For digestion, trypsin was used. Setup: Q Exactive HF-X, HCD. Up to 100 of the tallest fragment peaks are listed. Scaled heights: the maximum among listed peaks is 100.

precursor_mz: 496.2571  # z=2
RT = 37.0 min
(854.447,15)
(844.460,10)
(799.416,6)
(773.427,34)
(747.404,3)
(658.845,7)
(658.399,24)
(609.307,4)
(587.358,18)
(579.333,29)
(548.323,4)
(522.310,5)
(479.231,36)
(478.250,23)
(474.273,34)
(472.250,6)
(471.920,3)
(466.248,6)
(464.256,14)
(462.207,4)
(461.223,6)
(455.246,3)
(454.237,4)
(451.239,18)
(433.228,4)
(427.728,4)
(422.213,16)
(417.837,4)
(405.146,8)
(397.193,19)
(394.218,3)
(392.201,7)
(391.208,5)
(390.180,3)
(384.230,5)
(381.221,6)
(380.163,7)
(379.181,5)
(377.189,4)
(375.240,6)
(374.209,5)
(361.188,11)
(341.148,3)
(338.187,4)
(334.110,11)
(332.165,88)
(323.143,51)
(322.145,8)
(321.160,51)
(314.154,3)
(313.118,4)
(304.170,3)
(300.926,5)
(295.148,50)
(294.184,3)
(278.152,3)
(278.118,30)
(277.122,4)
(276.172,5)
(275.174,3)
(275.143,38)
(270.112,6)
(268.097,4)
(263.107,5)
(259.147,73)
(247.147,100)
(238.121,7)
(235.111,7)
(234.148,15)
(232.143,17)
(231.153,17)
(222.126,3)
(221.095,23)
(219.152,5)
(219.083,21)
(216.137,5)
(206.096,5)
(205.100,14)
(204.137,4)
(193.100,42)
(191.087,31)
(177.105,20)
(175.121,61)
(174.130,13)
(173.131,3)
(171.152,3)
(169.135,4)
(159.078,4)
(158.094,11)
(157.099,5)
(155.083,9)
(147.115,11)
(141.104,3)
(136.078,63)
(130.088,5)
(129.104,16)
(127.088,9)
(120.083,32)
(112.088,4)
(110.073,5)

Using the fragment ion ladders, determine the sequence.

A neutral mass of 990.500 Da follows from the precursor at m/z 496.2571 with charge 2+.

y ions: C-terminus first, starting mass water plus a proton (19.018):
y1 175.121: +156.103 = R
y2 232.143: +57.022 = G
y3 361.188: +129.045 = E
y4 474.273: +113.085 = L/I
y5 587.358: +113.085 = L/I
y6 658.399: +71.041 = A
y7 773.427: +115.028 = D
y8 844.460: +71.033 = A
From the end of the y ladder to the whole peptide (MH+): 147.05 = M(+15.99)

Start at 1.007 (a proton) and follow the b series from the N-terminus:
b2 219.083: +218.076 = a gap that could be A + M(+15.99), or M + S
b3 334.110: +115.027 = D
b4 405.146: +71.036 = A

Result: M(ox)ADAIIEGR, 990.480 Da (calculated). Note that the steps do not separate L from I.

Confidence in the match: 90%
Fragment annotation: 112.09 is imm(R-NH3); 155.08 is b2-CH4SO; 158.09 is y1-NH3; 175.12 is y1; 191.09 is a2; 219.08 is b2; 232.14 is y2; 270.11 is b3-CH4SO; 294.18 is y5²⁺; 334.11 is b3; 341.15 is b4-CH4SO; 361.19 is y3; 405.15 is b4; 454.24 is b5-CH4SO; 464.26 is precursor-CH4SO²⁺; 474.27 is y4; 587.36 is y5; 658.40 is y6; 773.43 is y7; 844.46 is y8